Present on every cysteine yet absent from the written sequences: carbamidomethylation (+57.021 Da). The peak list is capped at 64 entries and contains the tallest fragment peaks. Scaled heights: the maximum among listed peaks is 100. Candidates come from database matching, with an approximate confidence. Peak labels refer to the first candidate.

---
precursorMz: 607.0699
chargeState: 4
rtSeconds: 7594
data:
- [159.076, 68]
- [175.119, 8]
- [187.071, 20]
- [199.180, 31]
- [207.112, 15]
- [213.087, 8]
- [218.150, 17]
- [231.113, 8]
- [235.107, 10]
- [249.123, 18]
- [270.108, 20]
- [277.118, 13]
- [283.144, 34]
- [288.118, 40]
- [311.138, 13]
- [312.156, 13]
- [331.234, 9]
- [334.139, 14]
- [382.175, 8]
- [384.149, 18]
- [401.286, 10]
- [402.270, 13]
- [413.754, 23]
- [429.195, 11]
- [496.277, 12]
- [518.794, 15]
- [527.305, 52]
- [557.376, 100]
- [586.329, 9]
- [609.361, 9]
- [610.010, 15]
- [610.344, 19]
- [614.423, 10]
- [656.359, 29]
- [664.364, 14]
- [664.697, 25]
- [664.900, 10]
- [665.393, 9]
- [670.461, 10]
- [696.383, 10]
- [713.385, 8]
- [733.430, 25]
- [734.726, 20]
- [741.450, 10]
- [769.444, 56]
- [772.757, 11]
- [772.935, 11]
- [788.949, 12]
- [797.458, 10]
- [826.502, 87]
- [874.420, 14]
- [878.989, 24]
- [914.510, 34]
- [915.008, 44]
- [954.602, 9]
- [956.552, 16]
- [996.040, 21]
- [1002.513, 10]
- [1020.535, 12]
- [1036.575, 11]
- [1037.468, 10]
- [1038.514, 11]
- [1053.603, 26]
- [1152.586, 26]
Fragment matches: [(218.150, "y2 +AK"), (331.234, "y3 +L"), (402.270, "y4 +A"), (614.423, "y6 +VI"), (826.502, "y8 +PD"), (413.754, "y8^2"), (954.602, "y9 +K"), (664.900, "y12^2 +FNL"), (733.430, "y13^2 +H"), (797.458, "y14^2 +Q"), (878.989, "y15^2 +Y"), (586.329, "y15^3"), (914.510, "y16^2 +A"), (610.010, "y16^3"), (996.040, "y17^2 +Y"), (664.364, "y17^3"), (713.385, "y18^3 +F"), (159.076, "b2 +TG"), (288.118, "b3 +E"), (788.949, "y14-NH3^2"), (270.108, "b3-H2O"), (312.156, "int PDV"), (334.139, "int GEF"), (382.175, "int FYA"), (496.277, "int PDVIA"), (609.361, "int PDVIAL"), (610.344, "y16^3 iso1"), (664.697, "y17^3 iso1"), (915.008, "y16^2 iso1")]
Peptide candidates:
#1 TGEFYAYQHFNLKPDVIALAK: very high
Formula: C115H169N27O31 | Theoretical neutral mass: 2424.2478 Da | Precursor error: +1.1 ppm | Backbone bonds with an ion: 14 of 20 | Protein: Acetylornithine aminotransferase (argD, O66442) | Taxon: Aquifex aeolicus
Probably mixed in: KVLDEALPGDNIGVLLR [z=3] - y1 175.119, y3 401.286, y5 557.376, b6 656.359, y6 670.461, b7 769.444, y9 956.552, y10 1053.603, b11 1152.586

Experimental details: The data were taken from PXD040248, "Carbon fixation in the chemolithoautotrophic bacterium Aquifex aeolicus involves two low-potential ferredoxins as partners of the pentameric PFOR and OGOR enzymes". Sample: Aquifex aeolicus. The proteins underwent trypsin digestion. Instrument = Q Exactive; fragmentation = HCD.